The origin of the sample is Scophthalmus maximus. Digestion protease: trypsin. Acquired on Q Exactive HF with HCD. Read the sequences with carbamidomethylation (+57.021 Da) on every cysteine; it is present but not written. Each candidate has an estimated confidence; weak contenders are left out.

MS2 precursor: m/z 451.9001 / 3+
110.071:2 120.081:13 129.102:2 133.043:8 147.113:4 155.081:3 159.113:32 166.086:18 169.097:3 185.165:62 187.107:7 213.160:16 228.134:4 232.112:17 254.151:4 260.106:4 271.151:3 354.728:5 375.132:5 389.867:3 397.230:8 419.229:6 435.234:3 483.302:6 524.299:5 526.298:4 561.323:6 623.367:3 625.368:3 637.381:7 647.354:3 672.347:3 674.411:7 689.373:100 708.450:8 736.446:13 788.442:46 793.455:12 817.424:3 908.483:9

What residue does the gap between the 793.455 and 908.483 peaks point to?
Gap: 115.028 | Match: aspartate (D) | Residue mass: 115.027

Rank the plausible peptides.
SVCVDPAVHLEK - 0.99

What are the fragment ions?
* 159.11 = a2
* 793.46 = y7
* 908.48 = y8
* 133.04 = Imm-C(cam)
* 397.23 = y7++
* 187.11 = b2
* 526.30 = y4
* 147.11 = y1
* 169.10 = b2-H2O
* 389.87 = y10+++
* 625.37 = y5
* 110.07 = Imm-H
* 129.10 = y1-H2O